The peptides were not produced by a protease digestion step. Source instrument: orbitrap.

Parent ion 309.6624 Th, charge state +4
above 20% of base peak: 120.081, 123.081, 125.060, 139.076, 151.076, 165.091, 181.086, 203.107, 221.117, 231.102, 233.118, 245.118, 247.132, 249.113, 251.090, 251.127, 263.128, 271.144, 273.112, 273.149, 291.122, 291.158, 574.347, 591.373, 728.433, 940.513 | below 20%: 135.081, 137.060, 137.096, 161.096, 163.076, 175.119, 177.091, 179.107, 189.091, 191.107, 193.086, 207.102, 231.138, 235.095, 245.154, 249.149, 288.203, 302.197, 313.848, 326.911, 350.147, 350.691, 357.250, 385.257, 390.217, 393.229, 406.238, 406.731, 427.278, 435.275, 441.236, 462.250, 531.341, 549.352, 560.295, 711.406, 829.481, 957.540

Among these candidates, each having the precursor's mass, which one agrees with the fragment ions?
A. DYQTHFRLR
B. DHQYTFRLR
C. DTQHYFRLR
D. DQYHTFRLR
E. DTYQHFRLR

Select A (DYQTHFRLR). b and y ions matched in the spectrum: 6 for A, 3 for B, 3 for C, 4 for D and 4 for E.

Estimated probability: 99%
Assigned peaks: y1 +R 175.119; y2 +L 288.203; y4 +FR 591.373; y5 +H 728.433; y6 +T 829.481; y7 +Q 957.540; y3-NH3 427.278; y4-NH3 574.347; y5-NH3 711.406; y6-H2O(2+) 406.238; y6-NH3(2+) 406.731; y7-NH3 940.513; int(HFR) 441.236; Imm-F 120.081